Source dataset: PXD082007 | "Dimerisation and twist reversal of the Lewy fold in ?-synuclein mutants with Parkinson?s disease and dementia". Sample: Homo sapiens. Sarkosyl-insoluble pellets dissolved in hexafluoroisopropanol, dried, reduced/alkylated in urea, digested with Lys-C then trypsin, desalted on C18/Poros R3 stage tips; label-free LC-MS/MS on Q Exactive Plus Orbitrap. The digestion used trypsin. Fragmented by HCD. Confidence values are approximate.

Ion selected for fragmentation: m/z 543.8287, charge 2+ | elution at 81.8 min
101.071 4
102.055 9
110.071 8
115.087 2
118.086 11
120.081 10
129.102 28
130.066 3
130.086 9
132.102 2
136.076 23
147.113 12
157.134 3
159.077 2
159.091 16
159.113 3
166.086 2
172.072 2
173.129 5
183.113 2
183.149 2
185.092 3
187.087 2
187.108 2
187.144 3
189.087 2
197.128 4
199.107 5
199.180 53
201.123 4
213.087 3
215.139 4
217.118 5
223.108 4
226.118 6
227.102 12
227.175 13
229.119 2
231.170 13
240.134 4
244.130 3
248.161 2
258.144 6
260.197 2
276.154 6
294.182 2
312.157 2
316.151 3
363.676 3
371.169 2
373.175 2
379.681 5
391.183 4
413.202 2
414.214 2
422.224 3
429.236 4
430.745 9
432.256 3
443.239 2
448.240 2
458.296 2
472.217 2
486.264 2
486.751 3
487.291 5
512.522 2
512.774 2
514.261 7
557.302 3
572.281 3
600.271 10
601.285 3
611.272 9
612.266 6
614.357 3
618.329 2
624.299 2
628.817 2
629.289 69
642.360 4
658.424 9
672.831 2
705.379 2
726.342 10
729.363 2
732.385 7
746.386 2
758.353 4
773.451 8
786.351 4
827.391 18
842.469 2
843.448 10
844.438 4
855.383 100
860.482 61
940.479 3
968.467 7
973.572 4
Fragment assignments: y1 = 147.113, y2 = 276.154, y3 = 432.256, y5 = 658.424, y6 = 773.451, y7 = 860.482, y7++ = 430.745, y8 = 973.572, y8++ = 487.291, b2 = 227.175, b4 = 429.236, y1-H2O = 129.102, y1-NH3 = 130.086, y2-H2O = 258.144, y7-H2O = 842.469, y7-NH3 = 843.448, a2 = 199.180, internal ISD = 316.151, immonium E = 102.055
Peptide candidates:
1. LISDIIREK, confident, 99%
Modifications: none; Molecular formula: C48H87N13O15; Intensity explained: 33%; Source protein: Glycerol-3-phosphate dehydrogenase 1-like protein (GPD1L, Q8N335); Location: 133-141; Taxon: Homo sapiens; Order not shown by the fragments: none